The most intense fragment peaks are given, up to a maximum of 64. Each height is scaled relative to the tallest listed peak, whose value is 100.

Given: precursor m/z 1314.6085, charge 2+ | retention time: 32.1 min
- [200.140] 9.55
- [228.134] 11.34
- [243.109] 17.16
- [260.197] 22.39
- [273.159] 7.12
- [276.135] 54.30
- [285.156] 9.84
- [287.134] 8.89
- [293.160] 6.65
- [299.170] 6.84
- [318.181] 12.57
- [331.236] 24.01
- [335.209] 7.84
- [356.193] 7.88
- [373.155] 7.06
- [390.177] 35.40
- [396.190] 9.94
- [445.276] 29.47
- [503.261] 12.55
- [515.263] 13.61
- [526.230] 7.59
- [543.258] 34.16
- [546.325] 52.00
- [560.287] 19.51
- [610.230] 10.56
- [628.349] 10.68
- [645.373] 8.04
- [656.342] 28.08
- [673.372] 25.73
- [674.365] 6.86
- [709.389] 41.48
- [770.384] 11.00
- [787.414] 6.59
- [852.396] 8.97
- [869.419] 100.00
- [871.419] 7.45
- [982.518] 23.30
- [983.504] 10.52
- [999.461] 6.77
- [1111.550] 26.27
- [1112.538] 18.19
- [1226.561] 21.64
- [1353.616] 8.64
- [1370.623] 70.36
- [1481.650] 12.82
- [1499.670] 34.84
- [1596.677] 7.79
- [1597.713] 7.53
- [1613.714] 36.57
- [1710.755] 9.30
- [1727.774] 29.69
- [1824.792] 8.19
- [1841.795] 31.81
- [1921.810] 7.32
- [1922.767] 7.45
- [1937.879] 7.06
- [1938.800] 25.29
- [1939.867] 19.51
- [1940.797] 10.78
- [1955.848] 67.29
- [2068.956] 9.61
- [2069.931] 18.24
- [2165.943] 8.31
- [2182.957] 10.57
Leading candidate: GIFQNINNNNEGSDEIC(+57.02)YTNALK, probability 99%
Elemental formula: C110H170N32O41S | Calculated monoisotopic mass: 2627.1922 Da | Mass error: +3.9 ppm | Precursor neutral mass: 2627.202 Da | Order taken from the database: G1-F3, G12-S13, L22-K23
Fragment matches: 260.197 -> y2+; 331.236 -> y3+; 445.276 -> y4+; 546.325 -> y5+; 709.389 -> y6+; 869.419 -> y7+; 982.518 -> y8+; 1111.550 -> y9+; 1226.561 -> y10+; 1370.623 -> y12+; 1499.670 -> y13+; 1613.714 -> y14+; 1727.774 -> y15+; 1841.795 -> y16+; 1955.848 -> y17+; 2068.956 -> y18+; 2182.957 -> y19+; 318.181 -> b3+; 560.287 -> b5+; 673.372 -> b6+; 787.414 -> b7+; 852.396 -> y7-NH3+; 1353.616 -> y12-NH3+; 1481.650 -> y13-H2O+; 1596.677 -> y14-NH3+; 1710.755 -> y15-NH3+; 1824.792 -> y16-NH3+; 1938.800 -> y17-NH3+; 543.258 -> b5-NH3+; 656.342 -> b6-NH3+; 770.384 -> b7-NH3+; 2165.943 -> b19-H2O+; 645.373 -> a6+; 200.140 -> int. NI-CO; 228.134 -> int. NI; 243.109 -> int. QN; 276.135 -> int. FQ; 287.134 -> int. TNA; 299.170 -> int. NAL; 356.193 -> int. QNI; 390.177 -> int. FQN; 503.261 -> int. IFQN

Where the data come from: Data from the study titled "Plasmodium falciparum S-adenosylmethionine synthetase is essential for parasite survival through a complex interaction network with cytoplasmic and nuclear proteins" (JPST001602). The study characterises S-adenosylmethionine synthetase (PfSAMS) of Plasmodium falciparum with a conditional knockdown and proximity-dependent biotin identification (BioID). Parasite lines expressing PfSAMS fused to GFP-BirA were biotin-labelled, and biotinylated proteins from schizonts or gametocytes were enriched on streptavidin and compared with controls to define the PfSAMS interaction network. Recorded for this sample: organism: Plasmodium falciparum; strain: NF54; extract: streptavidin pull-down of biotinylated proteins; method: nanoLC-MS/MS Orbitrap Exploris 480 DDA positive mode. Cleaved with trypsin. These are HCD spectra.